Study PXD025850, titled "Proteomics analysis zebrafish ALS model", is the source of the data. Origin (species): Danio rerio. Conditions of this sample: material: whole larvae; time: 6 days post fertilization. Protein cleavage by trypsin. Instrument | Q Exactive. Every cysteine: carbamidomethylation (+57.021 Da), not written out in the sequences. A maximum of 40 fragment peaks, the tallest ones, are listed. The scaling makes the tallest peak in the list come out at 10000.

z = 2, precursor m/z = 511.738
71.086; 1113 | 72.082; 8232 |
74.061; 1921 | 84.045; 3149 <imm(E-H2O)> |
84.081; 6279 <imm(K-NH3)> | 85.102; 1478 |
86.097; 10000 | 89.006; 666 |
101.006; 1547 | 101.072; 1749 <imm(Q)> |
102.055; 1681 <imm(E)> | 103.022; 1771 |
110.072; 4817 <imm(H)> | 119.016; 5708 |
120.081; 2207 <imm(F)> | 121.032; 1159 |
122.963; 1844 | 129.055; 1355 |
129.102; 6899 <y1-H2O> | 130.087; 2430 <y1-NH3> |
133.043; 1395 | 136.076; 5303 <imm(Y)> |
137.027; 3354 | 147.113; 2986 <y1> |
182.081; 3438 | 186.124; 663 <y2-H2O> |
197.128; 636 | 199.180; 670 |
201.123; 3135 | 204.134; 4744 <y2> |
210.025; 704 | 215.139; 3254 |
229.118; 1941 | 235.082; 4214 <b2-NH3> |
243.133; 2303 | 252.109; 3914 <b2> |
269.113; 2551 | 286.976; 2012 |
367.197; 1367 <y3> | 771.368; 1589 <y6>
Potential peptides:
- NHFEQYGK (99%)
Bond coverage: 4 of 7 | Protein: Zgc:77366 (hnrnpa0a, Q6NYB0) | Taxon: Danio rerio